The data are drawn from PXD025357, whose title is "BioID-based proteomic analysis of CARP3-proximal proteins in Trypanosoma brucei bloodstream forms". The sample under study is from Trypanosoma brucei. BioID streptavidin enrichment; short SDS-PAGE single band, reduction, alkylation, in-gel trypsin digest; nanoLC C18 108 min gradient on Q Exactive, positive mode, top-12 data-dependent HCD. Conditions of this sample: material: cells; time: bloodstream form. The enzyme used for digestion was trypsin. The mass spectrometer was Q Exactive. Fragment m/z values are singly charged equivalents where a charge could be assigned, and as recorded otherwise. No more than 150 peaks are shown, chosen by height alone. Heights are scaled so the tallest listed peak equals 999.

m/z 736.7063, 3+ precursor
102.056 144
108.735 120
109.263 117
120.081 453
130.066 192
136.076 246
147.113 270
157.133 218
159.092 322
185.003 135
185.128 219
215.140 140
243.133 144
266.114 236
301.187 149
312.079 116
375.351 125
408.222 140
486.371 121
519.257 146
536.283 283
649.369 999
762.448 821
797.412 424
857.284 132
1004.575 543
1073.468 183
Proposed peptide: STEGGGGTVDETIELLLQNFK (confidence 90%)
PTMs: none | Calculated monoisotopic mass: 2207.0958 Da | Precursor error: +0.6 ppm | Matched intensity: 57% | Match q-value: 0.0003 | From protein: Vacuolar protein sorting-associated protein 35 (Tb10.70.5460, Q38C17) | Protein positions: 187-207 | Protein's organism: Trypanosoma brucei | Precursor neutral mass: 2207.097 Da | Order not fixed by the main ion series: S1-I13, E14-L15, N19-F20
Peak identities:
102.056: imm. E
120.081: imm. F
147.113: y(1)
215.140: int TI
243.133: int IE
408.222: y(3)
519.257: y(4)-NH3
536.283: y(4)
649.369: y(5)
762.448: y(6)
1004.575: y(8)